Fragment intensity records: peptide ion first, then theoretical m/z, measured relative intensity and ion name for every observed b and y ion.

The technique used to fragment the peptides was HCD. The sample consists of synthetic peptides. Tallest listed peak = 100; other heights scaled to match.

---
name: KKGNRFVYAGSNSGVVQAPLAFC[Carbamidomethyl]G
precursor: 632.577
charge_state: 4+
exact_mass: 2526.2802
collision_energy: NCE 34
masses: [129.102, 236.070, 383.138, 561.314, 598.320, 604.830, 621.999, 654.350, 661.852, 664.312, 705.368, 733.879, 783.413, 832.947, 896.976, 932.495, 962.476, 1037.563]
heights: [100, 38, 6, 5, 7, 15, 7, 3, 6, 9, 4, 35, 37, 12, 5, 12, 11, 3]
ann: ["b2(2+)", "y2", "y3", "b10(2+)", "b17(3+)", "b11(2+)", "b18(3+)", "b19(3+)", "b12(2+)", "y6", "b13(2+)", "b14(2+)", "b15(2+)", "b16(2+)", "b17(2+)", "b18(2+)", "y9", "b20(2+)"]

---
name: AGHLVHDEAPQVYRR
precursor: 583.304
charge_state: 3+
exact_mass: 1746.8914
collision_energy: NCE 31
masses: [129.066, 175.119, 266.125, 297.180, 308.172, 365.685, 379.209, 409.735, 430.206, 445.254, 465.725, 478.277, 494.283, 509.775, 514.251, 567.289, 593.352, 615.336, 627.815, 635.818, 685.352, 721.410, 730.363, 741.894, 787.397, 810.424, 818.463, 838.934, 859.406, 889.500, 930.443, 1018.543]
heights: [1, 8, 51, 1, 2, 1, 30, 9, 4, 20, 4, 17, 2, 32, 1, 16, 1, 4, 3, 77, 100, 1, 5, 65, 2, 2, 2, 1, 4, 1, 3, 1]
ann: ["b2", "y1", "b3", "y4(2+)", "b6(2+)", "b7(2+)", "b4", "y6(2+)", "b8(2+)", "y7(2+)", "b9(2+)", "b5", "y3", "y8(2+)", "b10(2+)", "y9(2+)", "y4", "b6", "b12(2+)", "y10(2+)", "y11(2+)", "y5", "b7", "y12(2+)", "b14(2+)", "y13(2+)", "y6", "y14(2+)", "b8", "y7", "b9", "y8"]

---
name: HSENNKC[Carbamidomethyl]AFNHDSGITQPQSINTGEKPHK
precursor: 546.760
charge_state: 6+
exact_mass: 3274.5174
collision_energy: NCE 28
masses: [147.113, 225.098, 348.195, 381.224, 445.905, 455.741, 471.198, 485.534, 509.319, 512.283, 514.544, 533.552, 555.799, 571.246, 582.227, 604.929, 619.828, 647.615, 668.354, 695.383, 710.322, 796.431, 799.824, 856.366, 906.890, 910.474, 911.476]
heights: [27, 10, 6, 25, 57, 15, 7, 10, 8, 10, 12, 67, 56, 10, 6, 25, 8, 8, 100, 22, 14, 16, 52, 28, 8, 19, 19]
ann: ["y1", "b2", "y6(2+)", "y3", "y12(3+)", "y8(2+)", "b8(2+)", "b12(3+)", "y4", "y9(2+)", "b13(3+)", "b14(3+)", "y10(2+)", "b15(3+)", "b5", "b16(3+)", "y11(2+)", "b17(3+)", "y12(2+)", "y6", "b6", "y7", "b14(2+)", "b15(2+)", "b16(2+)", "y8", "y17(2+)"]

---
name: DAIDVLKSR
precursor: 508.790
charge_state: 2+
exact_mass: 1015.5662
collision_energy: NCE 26
masses: [175.119, 187.071, 252.169, 262.151, 300.155, 301.703, 359.216, 390.246, 415.182, 415.758, 451.277, 503.330, 514.251, 602.398, 627.335, 717.425, 755.430, 830.509, 842.462]
heights: [5, 36, 1, 17, 22, 6, 31, 25, 31, 100, 40, 42, 13, 23, 2, 65, 1, 13, 1]
ann: ["y1", "b2", "y4(2+)", "y2", "b3", "y5(2+)", "y6(2+)", "y3", "b4", "y7(2+)", "y8(2+)", "y4", "b5", "y5", "b6", "y6", "b7", "y7", "b8"]

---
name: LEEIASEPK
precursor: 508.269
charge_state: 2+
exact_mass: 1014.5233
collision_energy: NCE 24
masses: [147.113, 243.134, 244.166, 372.177, 451.727, 460.240, 531.277, 556.298, 644.361, 773.404, 902.447]
heights: [20, 90, 25, 32, 5, 16, 42, 5, 31, 100, 30]
ann: ["y1", "b2", "y2", "b3", "y8(2+)", "y4", "y5", "b5", "y6", "y7", "y8"]

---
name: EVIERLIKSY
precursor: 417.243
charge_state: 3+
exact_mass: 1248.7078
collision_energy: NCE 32
masses: [182.081, 199.108, 229.118, 269.113, 390.242, 397.208, 454.764, 510.292, 511.306, 560.840, 779.477, 908.520, 1021.604]
heights: [68, 1, 4, 75, 24, 22, 100, 4, 62, 2, 3, 7, 1]
ann: ["y1", "y3(2+)", "b2", "y2", "y6(2+)", "y3", "y7(2+)", "y4", "y8(2+)", "y9(2+)", "y6", "y7", "y8"]

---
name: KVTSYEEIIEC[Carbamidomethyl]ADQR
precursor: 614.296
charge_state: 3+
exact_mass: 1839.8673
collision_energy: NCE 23
masses: [175.119, 228.171, 303.178, 325.140, 329.218, 354.682, 389.661, 416.250, 418.204, 419.203, 446.203, 475.745, 489.242, 502.745, 532.287, 567.266, 579.314, 596.808, 649.272, 676.824, 708.356, 712.342, 769.856, 778.315, 807.359, 837.399, 891.399, 950.483, 1004.483, 1063.567, 1192.610]
heights: [5, 1, 19, 12, 3, 2, 18, 1, 18, 13, 28, 19, 27, 5, 15, 1, 5, 8, 69, 2, 7, 1, 1, 100, 1, 66, 39, 93, 3, 25, 8]
ann: ["y1", "b2", "y2", "y5(2+)", "b3", "b6(2+)", "y6(2+)", "b4", "y3", "b7(2+)", "y7(2+)", "b8(2+)", "y4", "y8(2+)", "b9(2+)", "y9(2+)", "b5", "b10(2+)", "y5", "b11(2+)", "b6", "b12(2+)", "b13(2+)", "y6", "y13(2+)", "b7", "y7", "b8", "y8", "b9", "b10"]

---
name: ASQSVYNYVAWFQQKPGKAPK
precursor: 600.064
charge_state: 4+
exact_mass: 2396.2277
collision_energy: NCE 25
masses: [147.113, 159.076, 244.166, 287.135, 299.190, 315.203, 374.167, 438.915, 462.594, 473.235, 491.296, 495.617, 549.972, 564.830, 587.986, 597.372, 642.340, 657.870, 675.363, 693.388, 704.374, 742.922, 747.060, 750.342, 824.454, 853.525, 881.475, 913.405, 963.007, 1012.541]
heights: [2, 6, 3, 2, 1, 2, 2, 4, 6, 4, 2, 4, 1, 14, 2, 5, 7, 25, 2, 100, 7, 32, 3, 9, 10, 1, 7, 9, 7, 1]
ann: ["y1", "b2", "y2", "b3", "y6(2+)", "y3", "b4", "y11(3+)", "y12(3+)", "b5", "y9(2+)", "y13(3+)", "y14(3+)", "y10(2+)", "y15(3+)", "y6", "y16(3+)", "y11(2+)", "y17(3+)", "y12(2+)", "y18(3+)", "y13(2+)", "y19(3+)", "b7", "y14(2+)", "y8", "y15(2+)", "b8", "y16(2+)", "y17(2+)"]

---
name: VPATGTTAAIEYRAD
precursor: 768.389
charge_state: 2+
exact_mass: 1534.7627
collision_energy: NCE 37
masses: [134.045, 197.128, 205.082, 268.166, 361.183, 369.213, 426.235, 524.246, 527.282, 653.289, 699.367, 718.854, 766.373, 770.404, 837.410, 908.447, 1009.495, 1110.543, 1167.564, 1268.612, 1339.649, 1436.702]
heights: [1, 98, 3, 33, 16, 12, 4, 100, 2, 47, 1, 11, 43, 3, 74, 72, 75, 37, 90, 99, 82, 14]
ann: ["y1", "b2", "y2", "b3", "y3", "b4", "b5", "y4", "b6", "y5", "b8", "y14(2+)", "y6", "b9", "y7", "y8", "y9", "y10", "y11", "y12", "y13", "y14"]